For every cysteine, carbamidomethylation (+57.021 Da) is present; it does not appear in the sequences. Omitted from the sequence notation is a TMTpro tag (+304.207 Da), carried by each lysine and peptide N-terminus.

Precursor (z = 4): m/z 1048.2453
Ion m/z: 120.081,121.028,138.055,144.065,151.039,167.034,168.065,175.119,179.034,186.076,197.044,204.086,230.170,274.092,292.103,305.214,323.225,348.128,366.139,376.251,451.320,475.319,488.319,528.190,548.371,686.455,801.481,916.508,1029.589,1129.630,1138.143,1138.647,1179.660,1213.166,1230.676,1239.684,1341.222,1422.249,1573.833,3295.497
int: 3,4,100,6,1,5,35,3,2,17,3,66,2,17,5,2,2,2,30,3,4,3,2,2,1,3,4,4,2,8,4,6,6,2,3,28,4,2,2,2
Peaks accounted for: 138.06 (HexNAc fragment oxonium); 144.07 (HexNAc fragment oxonium); 168.07 (HexNAc-2H2O oxonium); 175.12 (y1); 186.08 (HexNAc-H2O oxonium); 204.09 (HexNAc oxonium); 274.09 (NeuAc-H2O oxonium); 292.10 (NeuAc oxonium); 305.21 (whole tag); 366.14 (HexHexNAc oxonium); 376.25 (b1); 475.32 (b2); 488.32 (y4); 528.19 (Hex2HexNAc oxonium); 686.46 (y6); 801.48 (y7); 916.51 (y8); 1029.59 (y9); 1138.14 (Y0++); 1138.65 (Y0++ M+1); 1239.68 (y11-NH3); 1341.22 (Y2++); 1422.25 (Y3++); 1573.83 (y14)
Leading candidate: AVN(+1913.68)ITSENLIDDVVSLIR picked at isotope +1
Posterior probability: 0.90
Alternatives: none
PTMs: an N-glycan of composition HexNAc4Hex5NeuAc1 on N3
Formula: C166[13C]7H291N29[15N]2O86
Share of listed intensity explained: 87%
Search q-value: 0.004
Source protein: Complement component C9 (C9, P02748)
Organism: Homo sapiens
Residues whose order the peaks leave open: N3-I4, T5-L9, S15-I17

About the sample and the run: Taxon: Homo sapiens. The proteins underwent trypsin digestion. Peptides were fragmented with HCD and the spectra were recorded on Orbitrap Exploris 480.